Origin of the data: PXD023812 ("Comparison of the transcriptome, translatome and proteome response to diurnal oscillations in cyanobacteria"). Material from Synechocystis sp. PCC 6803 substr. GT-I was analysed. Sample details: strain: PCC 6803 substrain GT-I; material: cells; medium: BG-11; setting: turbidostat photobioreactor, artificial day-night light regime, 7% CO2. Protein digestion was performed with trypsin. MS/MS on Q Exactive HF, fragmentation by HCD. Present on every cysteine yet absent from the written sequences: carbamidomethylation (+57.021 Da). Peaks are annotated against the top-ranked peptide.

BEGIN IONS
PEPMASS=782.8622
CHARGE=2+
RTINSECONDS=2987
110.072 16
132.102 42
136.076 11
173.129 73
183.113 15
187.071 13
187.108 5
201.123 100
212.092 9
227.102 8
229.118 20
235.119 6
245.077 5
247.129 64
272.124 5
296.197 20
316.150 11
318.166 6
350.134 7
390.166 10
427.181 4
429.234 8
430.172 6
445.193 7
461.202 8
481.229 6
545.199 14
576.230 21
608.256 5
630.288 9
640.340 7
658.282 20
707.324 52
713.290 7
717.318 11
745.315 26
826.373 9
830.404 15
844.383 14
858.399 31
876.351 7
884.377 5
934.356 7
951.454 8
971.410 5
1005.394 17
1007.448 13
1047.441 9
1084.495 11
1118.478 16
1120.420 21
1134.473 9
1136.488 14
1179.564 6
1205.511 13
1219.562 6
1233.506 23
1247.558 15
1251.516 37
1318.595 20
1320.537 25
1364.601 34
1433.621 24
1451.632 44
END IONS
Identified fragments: 110.072: H immonium, 132.102: y1, 136.076: Y immonium, 173.129: a2, 183.113: b2-H2O, 187.071: internal AD, 201.123: b2, 227.102: internal PE, 229.118: y2-H2O, 235.119: internal HP, 245.077: internal DE, 247.129: y2, 296.197: b3-H2O, 316.150: internal SLD, 318.166: y3, 350.134: internal YAD, 390.166: internal PEY, 429.234: b4, 430.172: internal EYH, 445.193: internal SLDE, 461.202: internal PEYA, 481.229: y4, 545.199: internal DEYH, 576.230: internal PEYAD, 707.324: y6, 717.318: b12^2+, 826.373: y7-H2O, 830.404: a7, 844.383: y7, 858.399: b7, 1007.448: y8, 1084.495: b9, 1118.478: y9-H2O, 1136.488: y9, 1219.562: a10, 1233.506: y10-H2O, 1247.558: b10, 1251.516: y10, 1318.595: b11, 1364.601: y11, 1433.621: b12, 1451.632: y12
Peptide call: ISLDEYHPEYADL
Estimated confidence: near certain, 99%
Modified residues: none | Molecular formula: C71H101N15O25 | Theoretical neutral mass: 1563.7093 Da | Matched intensity: 80% | Bonds covered: 11 of 12 | Neutral mass: 1563.710 Da | Residues the ladder does not order: P8-E9